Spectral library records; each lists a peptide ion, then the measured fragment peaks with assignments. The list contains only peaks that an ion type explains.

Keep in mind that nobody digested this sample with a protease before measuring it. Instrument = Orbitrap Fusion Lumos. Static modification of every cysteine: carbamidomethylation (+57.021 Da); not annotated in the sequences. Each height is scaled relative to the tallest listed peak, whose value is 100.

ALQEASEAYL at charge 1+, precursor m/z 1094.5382
101.071, 44 "immonium Q"
157.133, 39 "a2"
185.128, 43 "b2"
270.108, 58 "internal EAS-H2O"
288.118, 87 "internal EAS"
311.134, 30 "internal QEA-H2O"
313.186, 87 "b3"
329.144, 100 "internal QEA"
359.155, 47 "internal ASEA"
371.191, 32 "internal LQE"
442.228, 85 "b4"
485.270, 20 "a5"
513.265, 45 "b5"
600.299, 20 "b6"
711.330, 26 "b7-H2O"
Estimated confidence: very high, 99%